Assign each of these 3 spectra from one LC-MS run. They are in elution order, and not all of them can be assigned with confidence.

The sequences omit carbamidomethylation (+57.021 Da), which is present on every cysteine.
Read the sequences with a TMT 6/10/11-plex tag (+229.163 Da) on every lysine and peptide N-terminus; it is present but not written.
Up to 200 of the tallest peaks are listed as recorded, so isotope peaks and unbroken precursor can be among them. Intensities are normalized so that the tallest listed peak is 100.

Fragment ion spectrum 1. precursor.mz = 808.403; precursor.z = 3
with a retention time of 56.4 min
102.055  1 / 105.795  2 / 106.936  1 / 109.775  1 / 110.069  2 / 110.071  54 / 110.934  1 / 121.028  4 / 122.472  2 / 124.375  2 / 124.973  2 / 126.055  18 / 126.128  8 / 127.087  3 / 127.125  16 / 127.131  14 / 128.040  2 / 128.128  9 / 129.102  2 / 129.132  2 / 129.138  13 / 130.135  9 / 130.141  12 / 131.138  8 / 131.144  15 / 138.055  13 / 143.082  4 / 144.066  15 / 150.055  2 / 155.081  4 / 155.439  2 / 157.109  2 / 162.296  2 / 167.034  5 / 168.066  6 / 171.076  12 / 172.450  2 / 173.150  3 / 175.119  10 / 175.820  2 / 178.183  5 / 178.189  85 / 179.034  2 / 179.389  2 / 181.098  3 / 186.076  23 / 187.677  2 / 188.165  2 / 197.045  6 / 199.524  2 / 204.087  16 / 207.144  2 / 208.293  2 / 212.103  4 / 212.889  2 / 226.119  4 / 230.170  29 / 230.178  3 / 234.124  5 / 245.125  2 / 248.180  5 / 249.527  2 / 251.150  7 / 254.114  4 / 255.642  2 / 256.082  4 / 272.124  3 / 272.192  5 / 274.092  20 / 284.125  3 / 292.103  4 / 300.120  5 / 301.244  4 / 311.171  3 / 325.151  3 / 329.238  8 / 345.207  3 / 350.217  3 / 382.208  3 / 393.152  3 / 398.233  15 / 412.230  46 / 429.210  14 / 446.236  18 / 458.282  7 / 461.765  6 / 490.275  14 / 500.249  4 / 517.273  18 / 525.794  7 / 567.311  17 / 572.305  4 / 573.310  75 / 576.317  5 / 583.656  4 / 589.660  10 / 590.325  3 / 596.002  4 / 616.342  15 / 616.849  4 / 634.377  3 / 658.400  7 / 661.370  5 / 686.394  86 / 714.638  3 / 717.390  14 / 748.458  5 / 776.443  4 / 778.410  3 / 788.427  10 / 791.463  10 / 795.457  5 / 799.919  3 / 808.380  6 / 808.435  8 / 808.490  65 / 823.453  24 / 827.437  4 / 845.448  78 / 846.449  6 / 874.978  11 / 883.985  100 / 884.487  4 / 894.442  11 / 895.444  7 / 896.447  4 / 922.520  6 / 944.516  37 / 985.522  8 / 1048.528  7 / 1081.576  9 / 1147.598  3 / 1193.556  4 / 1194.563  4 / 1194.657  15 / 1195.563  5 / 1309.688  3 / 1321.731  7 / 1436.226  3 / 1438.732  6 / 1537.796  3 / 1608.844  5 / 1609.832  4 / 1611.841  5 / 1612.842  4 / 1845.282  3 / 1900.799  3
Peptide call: VEDLHVGATVAPSSR + O-linked sugar of composition HexNAc1Hex1NeuAc1 (+656.228 Da) (site open) - high
Interpreted peaks: 102.055 [Imm-E] | 110.071 [Imm-H] | 126.128 [reporter ion] | 127.125 [reporter ion] | 127.131 [reporter ion] | 128.128 [reporter ion] | 129.132 [reporter ion] | 129.138 [reporter ion] | 130.135 [reporter ion] | 130.141 [reporter ion] | 131.138 [reporter ion] | 131.144 [reporter ion] | 138.055 [HexNAc fragment] | 144.066 [HexNAc fragment] | 157.109 [y(1)-H2O] | 168.066 [HexNAc-2H2O] | 175.119 [y(1)] | 186.076 [HexNAc-H2O] | 204.087 [HexNAc] | 230.170 [cleaved tag] | 251.150 [int. LH] | 254.114 [int. PSS-H2O] | 272.124 [int. PSS] | 274.092 [NeuAc-H2O] | 292.103 [NeuAc] | 301.244 [a(1)] | 329.238 [b(1)] | 350.217 [int. LHV] | 412.230 [b(5)²⁺] | 429.210 [y(4)-NH3] | 446.236 [y(4)] | 458.282 [b(2)] | 461.765 [b(6)²⁺] | 490.275 [b(7)²⁺] | 500.249 [y(5)-NH3] | 517.273 [y(5)] | 525.794 [b(8)²⁺] | 567.311 [b(9)-H2O²⁺] | 573.310 [b(3)] | 576.317 [b(9)²⁺] | 589.660 [Y0³⁺] | 616.342 [y(6)] | 658.400 [a(4)] | 661.370 [b(11)²⁺] | 686.394 [b(4)] | 717.390 [y(7)] | 788.427 [y(8)] | 795.457 [a(5)] | 823.453 [b(5)] | 827.437 [y(9)-H2O] | 845.448 [y(9)] | 846.449 [y(9) isotope] | 883.985 [Y0²⁺] | 884.487 [Y0²⁺ isotope] | 922.520 [b(6)] | 944.516 [y(10)] | 985.522 [Y1²⁺] | 1081.576 [y(11)] | 1194.657 [y(12)] | 1309.688 [y(13)] | 1321.731 [b(11)] | 1438.732 [y(14)]

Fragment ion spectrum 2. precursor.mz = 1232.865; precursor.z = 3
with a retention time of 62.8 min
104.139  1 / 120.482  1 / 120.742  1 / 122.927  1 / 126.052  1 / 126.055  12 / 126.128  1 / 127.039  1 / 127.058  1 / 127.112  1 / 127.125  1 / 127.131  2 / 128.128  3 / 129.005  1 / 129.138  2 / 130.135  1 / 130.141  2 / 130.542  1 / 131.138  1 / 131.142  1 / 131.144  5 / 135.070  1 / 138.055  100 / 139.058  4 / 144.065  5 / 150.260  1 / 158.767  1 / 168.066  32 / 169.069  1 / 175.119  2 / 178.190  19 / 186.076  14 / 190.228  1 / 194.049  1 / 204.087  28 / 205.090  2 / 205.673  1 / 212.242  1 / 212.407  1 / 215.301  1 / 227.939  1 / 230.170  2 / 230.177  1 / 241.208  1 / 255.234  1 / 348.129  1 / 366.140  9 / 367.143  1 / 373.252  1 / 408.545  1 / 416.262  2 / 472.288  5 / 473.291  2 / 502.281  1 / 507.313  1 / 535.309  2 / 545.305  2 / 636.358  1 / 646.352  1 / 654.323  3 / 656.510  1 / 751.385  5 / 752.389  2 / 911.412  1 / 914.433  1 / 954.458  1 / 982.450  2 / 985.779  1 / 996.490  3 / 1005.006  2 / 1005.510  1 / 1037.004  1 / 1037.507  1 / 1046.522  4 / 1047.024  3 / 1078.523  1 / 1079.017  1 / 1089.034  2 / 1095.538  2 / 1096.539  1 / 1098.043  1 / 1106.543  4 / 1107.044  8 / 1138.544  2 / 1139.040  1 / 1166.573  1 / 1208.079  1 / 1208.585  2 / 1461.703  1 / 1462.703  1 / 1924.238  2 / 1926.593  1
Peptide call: not identified

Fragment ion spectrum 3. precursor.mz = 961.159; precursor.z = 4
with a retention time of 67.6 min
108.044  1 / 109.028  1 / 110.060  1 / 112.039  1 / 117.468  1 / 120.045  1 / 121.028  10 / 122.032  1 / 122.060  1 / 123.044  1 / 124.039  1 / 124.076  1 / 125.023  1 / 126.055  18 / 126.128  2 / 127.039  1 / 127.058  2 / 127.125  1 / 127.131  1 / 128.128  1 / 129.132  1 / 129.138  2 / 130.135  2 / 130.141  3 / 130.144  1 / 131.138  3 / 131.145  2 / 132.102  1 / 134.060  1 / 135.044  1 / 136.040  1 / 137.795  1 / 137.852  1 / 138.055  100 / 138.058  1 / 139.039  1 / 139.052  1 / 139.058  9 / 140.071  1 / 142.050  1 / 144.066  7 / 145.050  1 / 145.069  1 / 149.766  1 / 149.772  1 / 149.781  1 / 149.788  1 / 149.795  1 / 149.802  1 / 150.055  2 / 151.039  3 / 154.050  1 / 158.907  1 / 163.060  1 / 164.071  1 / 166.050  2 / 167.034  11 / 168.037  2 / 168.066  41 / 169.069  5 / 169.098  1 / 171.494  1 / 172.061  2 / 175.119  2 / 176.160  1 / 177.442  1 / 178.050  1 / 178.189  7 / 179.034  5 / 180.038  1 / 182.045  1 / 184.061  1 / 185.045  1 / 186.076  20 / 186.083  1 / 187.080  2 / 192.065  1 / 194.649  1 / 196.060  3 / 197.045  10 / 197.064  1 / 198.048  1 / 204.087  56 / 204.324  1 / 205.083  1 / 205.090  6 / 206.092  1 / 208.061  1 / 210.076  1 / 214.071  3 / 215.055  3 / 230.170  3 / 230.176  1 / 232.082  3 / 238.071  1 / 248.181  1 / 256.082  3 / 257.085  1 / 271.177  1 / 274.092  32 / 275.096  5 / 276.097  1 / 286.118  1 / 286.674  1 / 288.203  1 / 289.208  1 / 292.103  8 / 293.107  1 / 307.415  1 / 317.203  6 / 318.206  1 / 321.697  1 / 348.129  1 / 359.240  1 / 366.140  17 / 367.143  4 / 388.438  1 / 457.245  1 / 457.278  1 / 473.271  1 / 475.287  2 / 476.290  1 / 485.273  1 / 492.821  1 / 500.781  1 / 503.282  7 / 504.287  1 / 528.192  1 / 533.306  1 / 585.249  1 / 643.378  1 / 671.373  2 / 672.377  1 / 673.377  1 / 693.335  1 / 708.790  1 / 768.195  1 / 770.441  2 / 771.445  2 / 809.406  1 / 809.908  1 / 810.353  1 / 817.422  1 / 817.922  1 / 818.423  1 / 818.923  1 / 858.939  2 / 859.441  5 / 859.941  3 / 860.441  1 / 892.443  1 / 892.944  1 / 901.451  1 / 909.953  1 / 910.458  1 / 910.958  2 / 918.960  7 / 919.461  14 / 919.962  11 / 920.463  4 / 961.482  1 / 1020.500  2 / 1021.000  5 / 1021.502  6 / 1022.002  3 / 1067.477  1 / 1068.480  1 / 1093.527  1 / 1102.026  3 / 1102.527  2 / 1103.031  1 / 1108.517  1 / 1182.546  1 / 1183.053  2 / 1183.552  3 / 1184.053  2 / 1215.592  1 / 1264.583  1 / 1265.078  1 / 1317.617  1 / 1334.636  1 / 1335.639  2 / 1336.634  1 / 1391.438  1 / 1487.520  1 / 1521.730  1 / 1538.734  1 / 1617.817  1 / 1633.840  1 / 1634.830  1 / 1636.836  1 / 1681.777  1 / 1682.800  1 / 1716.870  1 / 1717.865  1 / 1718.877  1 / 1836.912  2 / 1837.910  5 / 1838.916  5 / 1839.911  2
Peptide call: SWPAVGNCSSALR with an N-glycan of about 2206 Da, composition not settled, taking the precursor as the M+2 isotope peak - high
Interpreted peaks: 126.128 [reporter ion] | 127.125 [reporter ion] | 127.131 [reporter ion] | 128.128 [reporter ion] | 129.132 [reporter ion] | 129.138 [reporter ion] | 130.135 [reporter ion] | 130.141 [reporter ion] | 130.144 [reporter ion] | 131.138 [reporter ion] | 131.145 [reporter ion] | 138.055 [HexNAc fragment] | 144.066 [HexNAc fragment] | 145.069 [HexNAc fragment isotope] | 168.066 [HexNAc-2H2O] | 169.069 [HexNAc-2H2O isotope] | 169.098 [int. PA] | 175.119 [y(1)] | 186.076 [HexNAc-H2O] | 187.080 [HexNAc-H2O isotope] | 204.087 [HexNAc] | 205.090 [HexNAc isotope] | 206.092 [HexNAc 2nd isotope] | 230.170 [cleaved tag] | 274.092 [NeuAc-H2O] | 275.096 [NeuAc-H2O isotope] | 276.097 [NeuAc-H2O 2nd isotope] | 292.103 [NeuAc] | 293.107 [NeuAc isotope] | 317.203 [b(1)] | 318.206 [b(1) isotope] | 366.140 [HexHexNAc] | 367.143 [HexHexNAc isotope] | 475.287 [a(2)] | 476.290 [a(2) isotope] | 485.273 [b(2)-H2O] | 503.282 [b(2)] | 504.287 [b(2) isotope] | 643.378 [a(4)] | 671.373 [b(4)] | 672.377 [b(4) isotope] | 673.377 [b(4) 2nd isotope] | 770.441 [b(5)] | 771.445 [b(5) isotope] | 918.960 [Y1²⁺] | 919.461 [Y1²⁺ isotope] | 919.962 [Y1²⁺ 2nd isotope] | 920.463 [Y1²⁺ 3rd isotope] | 1020.500 [Y2²⁺] | 1836.912 [Y1] | 1837.910 [Y1 isotope] | 1838.916 [Y1 2nd isotope] | 1839.911 [Y1 3rd isotope]

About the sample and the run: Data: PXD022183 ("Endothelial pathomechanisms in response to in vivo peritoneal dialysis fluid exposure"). The sample material stems from Homo sapiens. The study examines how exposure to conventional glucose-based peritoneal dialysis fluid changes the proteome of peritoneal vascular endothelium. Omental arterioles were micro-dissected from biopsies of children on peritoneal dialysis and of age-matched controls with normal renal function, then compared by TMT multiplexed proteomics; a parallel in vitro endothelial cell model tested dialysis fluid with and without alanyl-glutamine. Proteins were proteolysed with trypsin. The instrument in this experiment was Q Exactive; ions were fragmented by HCD.